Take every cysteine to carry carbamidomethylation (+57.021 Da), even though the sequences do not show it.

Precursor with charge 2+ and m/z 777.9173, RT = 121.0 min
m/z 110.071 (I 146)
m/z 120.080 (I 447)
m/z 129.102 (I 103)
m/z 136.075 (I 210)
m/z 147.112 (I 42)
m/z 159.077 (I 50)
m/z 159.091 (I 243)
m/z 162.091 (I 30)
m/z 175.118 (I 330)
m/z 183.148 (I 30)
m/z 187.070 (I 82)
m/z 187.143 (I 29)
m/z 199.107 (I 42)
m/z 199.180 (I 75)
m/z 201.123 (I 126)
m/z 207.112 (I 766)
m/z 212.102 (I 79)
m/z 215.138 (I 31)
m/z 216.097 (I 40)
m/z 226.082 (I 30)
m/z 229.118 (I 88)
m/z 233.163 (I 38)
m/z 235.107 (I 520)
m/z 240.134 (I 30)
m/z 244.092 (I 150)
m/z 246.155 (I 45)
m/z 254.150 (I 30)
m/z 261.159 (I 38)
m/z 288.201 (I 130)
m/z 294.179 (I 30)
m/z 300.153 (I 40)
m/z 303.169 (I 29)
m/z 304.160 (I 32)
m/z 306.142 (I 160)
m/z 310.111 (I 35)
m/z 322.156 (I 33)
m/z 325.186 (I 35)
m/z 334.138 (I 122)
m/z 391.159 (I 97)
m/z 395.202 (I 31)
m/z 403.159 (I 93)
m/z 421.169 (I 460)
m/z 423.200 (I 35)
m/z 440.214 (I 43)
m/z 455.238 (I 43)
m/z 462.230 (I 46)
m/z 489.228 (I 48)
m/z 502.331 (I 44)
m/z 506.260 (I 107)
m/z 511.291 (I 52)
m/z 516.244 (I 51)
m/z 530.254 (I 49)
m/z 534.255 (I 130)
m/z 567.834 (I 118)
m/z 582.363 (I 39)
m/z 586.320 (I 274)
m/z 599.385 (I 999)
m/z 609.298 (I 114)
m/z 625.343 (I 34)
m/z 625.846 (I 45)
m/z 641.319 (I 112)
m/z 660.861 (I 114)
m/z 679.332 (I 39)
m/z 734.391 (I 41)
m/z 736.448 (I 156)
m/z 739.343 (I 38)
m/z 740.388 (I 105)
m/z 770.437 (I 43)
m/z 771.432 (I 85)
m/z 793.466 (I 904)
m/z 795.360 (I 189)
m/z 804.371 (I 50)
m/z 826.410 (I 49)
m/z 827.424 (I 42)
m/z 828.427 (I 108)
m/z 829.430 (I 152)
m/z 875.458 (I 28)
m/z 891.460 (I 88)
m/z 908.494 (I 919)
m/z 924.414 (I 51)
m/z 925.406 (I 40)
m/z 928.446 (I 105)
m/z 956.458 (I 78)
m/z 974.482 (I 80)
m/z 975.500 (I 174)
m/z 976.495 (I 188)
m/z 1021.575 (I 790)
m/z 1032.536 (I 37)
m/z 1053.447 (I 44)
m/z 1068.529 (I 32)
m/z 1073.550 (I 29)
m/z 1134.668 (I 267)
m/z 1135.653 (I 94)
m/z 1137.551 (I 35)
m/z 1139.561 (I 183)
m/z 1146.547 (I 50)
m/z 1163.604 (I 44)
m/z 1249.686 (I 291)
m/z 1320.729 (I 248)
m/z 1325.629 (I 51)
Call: SFADLLDGHPTLLR
How sure: almost certain, 99%
Not ruled out: none in contention
Modifications: none
Formula: C70H111N19O21
Calculated mass: 1553.8202 Da
Error: -0.1 ppm
Bonds covered: 12 of 13
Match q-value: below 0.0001
Protein: Lipase maturation factor 2 (MEDL_9360, A0A8S3QBW3)
Location: 52-65
Species: Mytilus edulis
Order not fixed by the main ion series: T11-L12
Annotated peaks: immonium H 110.071, immonium F 120.080, internal AD-CO 159.077, y1 175.118, internal AD 187.070, internal TL-CO 187.143, internal PT 199.107, internal DL-CO 201.123, a2 207.112, internal TL 215.138, internal DL 229.118, b2 235.107, y2 288.201, internal ADL 300.153, b3 306.142, internal DGH 310.111, internal FAD 334.138, b4-H2O 403.159, b4 421.169, internal LDGH 423.200, y4 502.331, a5 506.260, y9 2+ 511.291, b5-H2O 516.244, b5 534.255, y10 2+ 567.834, y5-NH3 582.363, y5 599.385, y11 2+ 625.343, y11 2+ isotope 625.846, y12 2+ 660.861, y13 2+ 734.391, y6 736.448, y7 793.466, y8-NH3 891.460, y8 908.494, a9 928.446, b9 956.458, y9 1021.575, y10 1134.668, y11 1249.686, y12 1320.729

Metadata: Sample: Mytilus edulis. The study tests how isolated mitochondria of the blue mussel respond to acute hypoxia-reoxygenation stress (10 min anoxia then 15 min reoxygenation) compared with normoxic controls. Enriched mitochondrial phosphoproteins were analysed by label-free LC-MS/MS in five biological replicates per condition. Recorded for this sample: material: digestive gland mitochondria; extract: phosphoprotein enrichment; treatment: hypoxia-reoxygenation (10 min anoxia, 15 min reoxygenation). Proteins were cut into peptides with trypsin. Source instrument: Q Exactive.